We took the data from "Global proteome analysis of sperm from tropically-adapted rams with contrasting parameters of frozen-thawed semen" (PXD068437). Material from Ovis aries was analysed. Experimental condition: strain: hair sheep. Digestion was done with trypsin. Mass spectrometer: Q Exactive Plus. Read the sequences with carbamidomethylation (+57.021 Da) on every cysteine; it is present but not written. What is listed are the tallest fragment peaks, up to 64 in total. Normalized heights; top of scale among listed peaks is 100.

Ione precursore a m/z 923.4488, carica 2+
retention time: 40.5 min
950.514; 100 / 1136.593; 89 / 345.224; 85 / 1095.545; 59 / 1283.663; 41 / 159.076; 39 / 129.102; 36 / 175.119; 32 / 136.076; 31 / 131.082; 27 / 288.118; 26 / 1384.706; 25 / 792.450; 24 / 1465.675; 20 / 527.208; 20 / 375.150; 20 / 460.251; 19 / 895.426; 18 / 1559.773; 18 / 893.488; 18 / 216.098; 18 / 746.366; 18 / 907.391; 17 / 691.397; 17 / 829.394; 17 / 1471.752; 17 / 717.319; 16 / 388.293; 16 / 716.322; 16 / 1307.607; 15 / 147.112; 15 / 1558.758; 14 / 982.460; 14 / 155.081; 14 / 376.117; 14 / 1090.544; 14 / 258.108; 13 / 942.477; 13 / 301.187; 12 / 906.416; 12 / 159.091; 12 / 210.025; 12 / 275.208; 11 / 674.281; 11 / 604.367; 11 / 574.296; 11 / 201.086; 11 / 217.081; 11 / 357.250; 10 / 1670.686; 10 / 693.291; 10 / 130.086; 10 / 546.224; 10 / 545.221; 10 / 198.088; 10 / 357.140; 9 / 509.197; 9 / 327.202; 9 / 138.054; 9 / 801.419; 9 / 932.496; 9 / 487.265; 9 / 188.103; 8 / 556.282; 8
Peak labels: [(147.112, "y1"), (275.208, "y2"), (388.293, "y3"), (604.367, "y5"), (691.397, "y6"), (792.450, "y7"), (893.488, "y8"), (950.514, "y9"), (1136.593, "y10"), (1283.663, "y11"), (1384.706, "y12"), (1471.752, "y13"), (159.076, "b2"), (288.118, "b3"), (375.150, "b4"), (129.102, "y1-H2O"), (130.086, "y1-NH3"), (932.496, "y9-H2O"), (357.140, "b4-H2O"), (545.221, "b6-H2O"), (131.082, "a2"), (201.086, "AE internal"), (217.081, "ES internal"), (159.091, "W immonium")]
Possible peptides:
#1 SAESSTFWGTTSSELKK | 99%
Error: +2.1 ppm
Bond coverage: 14 of 16
Measured neutral mass: 1844.883 Da